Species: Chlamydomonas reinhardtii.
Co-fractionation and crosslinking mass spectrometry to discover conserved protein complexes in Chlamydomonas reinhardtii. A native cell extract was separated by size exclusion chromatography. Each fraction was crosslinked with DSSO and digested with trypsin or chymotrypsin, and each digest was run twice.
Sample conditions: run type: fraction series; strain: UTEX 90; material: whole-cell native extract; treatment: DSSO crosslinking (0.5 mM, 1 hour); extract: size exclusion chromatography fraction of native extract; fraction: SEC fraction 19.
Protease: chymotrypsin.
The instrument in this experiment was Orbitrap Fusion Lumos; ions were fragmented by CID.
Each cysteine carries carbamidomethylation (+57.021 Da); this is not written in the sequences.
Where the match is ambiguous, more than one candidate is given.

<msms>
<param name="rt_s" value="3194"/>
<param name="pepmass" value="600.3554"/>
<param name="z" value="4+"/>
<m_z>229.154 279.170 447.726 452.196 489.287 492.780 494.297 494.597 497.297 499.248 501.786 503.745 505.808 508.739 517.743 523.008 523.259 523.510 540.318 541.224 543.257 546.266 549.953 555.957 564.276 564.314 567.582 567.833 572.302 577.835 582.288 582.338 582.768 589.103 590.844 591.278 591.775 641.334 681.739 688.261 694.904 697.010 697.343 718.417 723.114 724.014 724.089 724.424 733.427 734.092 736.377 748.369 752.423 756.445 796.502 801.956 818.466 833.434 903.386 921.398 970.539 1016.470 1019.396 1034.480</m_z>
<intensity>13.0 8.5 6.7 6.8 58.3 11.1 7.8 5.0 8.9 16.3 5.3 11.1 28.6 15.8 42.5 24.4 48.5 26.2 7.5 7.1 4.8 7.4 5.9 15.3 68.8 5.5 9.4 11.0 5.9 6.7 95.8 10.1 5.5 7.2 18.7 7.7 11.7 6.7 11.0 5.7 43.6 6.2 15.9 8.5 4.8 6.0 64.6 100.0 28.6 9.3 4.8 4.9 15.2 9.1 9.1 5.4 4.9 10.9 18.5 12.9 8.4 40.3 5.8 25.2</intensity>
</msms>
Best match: VVARSIGLVGHALDQKRLQQPL - 90%
PTMs: none; Molecular formula: C106H184N34O29; Calculated monoisotopic mass: 2397.3968 Da; Mass error: -1.8 ppm; Intensity explained: 27%; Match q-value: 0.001; Protein: ATP citrate synthase (CHLRE_02g088600v5, A0A2K3E135); Protein positions: 575-596; Precursor neutral mass: 2397.392 Da; Residues whose order the peaks leave open: A3-L8, G10-D14, Q15-Q20
Peak identities: 229.154 -> y2, 497.297 -> y8-17^2+, 505.808 -> y8^2+, 694.904 -> b14^2+, 724.089 -> b20^3+, 724.424 -> b20^3+ M+1, 734.092 -> y20^3+, 752.423 -> y13^2+, 756.445 -> b21^3+, 796.502 -> b8, 801.956 -> y14^2+